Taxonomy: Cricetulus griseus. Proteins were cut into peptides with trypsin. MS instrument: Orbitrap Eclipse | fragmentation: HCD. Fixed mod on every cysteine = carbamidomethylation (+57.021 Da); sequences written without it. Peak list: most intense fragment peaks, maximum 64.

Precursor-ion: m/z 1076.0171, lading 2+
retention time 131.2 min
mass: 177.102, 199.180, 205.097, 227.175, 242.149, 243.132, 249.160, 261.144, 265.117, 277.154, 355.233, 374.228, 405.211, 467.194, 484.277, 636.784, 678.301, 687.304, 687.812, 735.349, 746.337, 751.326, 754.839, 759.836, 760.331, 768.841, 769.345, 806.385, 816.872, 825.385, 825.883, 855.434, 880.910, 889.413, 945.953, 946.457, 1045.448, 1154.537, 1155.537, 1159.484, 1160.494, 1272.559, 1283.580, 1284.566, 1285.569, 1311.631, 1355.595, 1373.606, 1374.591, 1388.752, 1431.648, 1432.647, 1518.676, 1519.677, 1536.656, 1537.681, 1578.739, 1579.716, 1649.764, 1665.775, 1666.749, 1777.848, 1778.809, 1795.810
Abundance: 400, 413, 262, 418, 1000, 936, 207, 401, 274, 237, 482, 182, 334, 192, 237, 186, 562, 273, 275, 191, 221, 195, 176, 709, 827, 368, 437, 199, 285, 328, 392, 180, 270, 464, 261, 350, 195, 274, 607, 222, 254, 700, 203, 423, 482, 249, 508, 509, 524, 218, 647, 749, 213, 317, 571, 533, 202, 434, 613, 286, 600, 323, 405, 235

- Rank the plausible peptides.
  GFFDPNTHENLTYLQLLE
Assignment confidence: confident, 99%
Not ruled out: -

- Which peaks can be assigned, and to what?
  a2 177.102; LL-CO internal 199.180; b2 205.097; LL internal 227.175; LQ internal 242.149; y2-H2O 243.132; YL-CO internal 249.160; y2 261.144; TY internal 265.117; YL internal 277.154; LQL internal 355.233; y3 374.228; YLQ internal 405.211; b4 467.194; y4-H2O 484.277; b11 2+ 636.784; b6 678.301; b12 2+ 687.304; b12 2+ 13C 687.812; b13-H2O 2+ 759.836; b13-NH3 2+ 760.331; b13 2+ 768.841; b13 2+ 13C 769.345; b14-NH3 2+ 816.872; b14 2+ 825.385; b14 2+ 13C 825.883; b15-NH3 2+ 880.910; b15 2+ 889.413; b16 2+ 945.953; b16 2+ 13C 946.457; b9 1045.448; b10 1159.484; b10 13C 1160.494; b11 1272.559; b12-H2O 1355.595; b12 1373.606; b13-H2O 1518.676; b13-NH3 1519.677; b13 1536.656; b14 1649.764; b15 1777.848

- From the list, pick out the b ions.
  b2, b4, b6, b9, b10, b11, b12, b13, b14, b15 and b16.

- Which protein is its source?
  Plectin (PLEC, Q9JI55), residues 2778 to 2795; it is shared, with other genes numbering 4.

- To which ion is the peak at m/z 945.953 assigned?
  m/z 945.953 is due to b16 2+, that is, the first 16 residues (GFFDPNTHENLTYLQL), charge 2+.